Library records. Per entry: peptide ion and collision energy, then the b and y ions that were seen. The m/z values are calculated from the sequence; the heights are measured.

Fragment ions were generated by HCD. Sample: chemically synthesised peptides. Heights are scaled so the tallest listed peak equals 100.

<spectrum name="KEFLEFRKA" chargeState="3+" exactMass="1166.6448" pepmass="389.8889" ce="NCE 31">
<x>650.36 521.32 763.45 261.16 405.21 374.25 382.23 218.15 455.76 258.14 518.30 475.76 910.51 520.28 950.51 325.68</x>
<RelativeIntensity>100.0 85.0 65.0 26.0 20.0 17.0 13.0 10.0 10.0 9.0 9.0 7.0 6.0 4.0 4.0 3.0</RelativeIntensity>
<label>"y5" "y4" "y6" "y4²⁺" "b3" "y3" "y6²⁺" "y2" "y7²⁺" "b2" "b4" "b7²⁺" "y7" "y8²⁺" "b7" "y5²⁺"</label>
</spectrum>

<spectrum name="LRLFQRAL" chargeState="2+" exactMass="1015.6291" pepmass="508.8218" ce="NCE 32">
<x>452.28 747.45 132.10 634.37 407.76 270.19 487.30 658.40 530.34 203.14 359.24 329.71 443.27 383.28</x>
<RelativeIntensity>100.0 32.0 16.0 16.0 15.0 8.0 7.0 7.0 6.0 5.0 3.0 2.0 2.0 1.0</RelativeIntensity>
<label>"y7²⁺" "y6" "y1" "y5" "b6²⁺" "b2" "y4" "b5" "b4" "y2" "y3" "b5²⁺" "b7²⁺" "b3"</label>
</spectrum>

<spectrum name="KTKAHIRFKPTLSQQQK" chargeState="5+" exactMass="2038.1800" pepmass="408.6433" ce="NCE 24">
<x>503.64 474.63 403.23 618.32 147.11 531.29 546.33 436.93 275.17 491.96 309.66 555.85 418.27 266.15 491.80 529.30 589.01 202.12 230.15</x>
<RelativeIntensity>100.0 89.7 76.9 71.8 64.1 64.1 61.5 43.6 35.9 33.3 28.2 15.4 12.8 10.3 10.3 10.3 10.3 5.1 5.1</RelativeIntensity>
<label>"b13³⁺" "b12³⁺" "y3" "y5" "y1" "y4" "b14³⁺" "b11³⁺" "y2" "y12³⁺" "y5²⁺" "b9²⁺" "b7²⁺" "y4²⁺" "b8²⁺" "y9²⁺" "b15³⁺" "y3²⁺" "b2"</label>
</spectrum>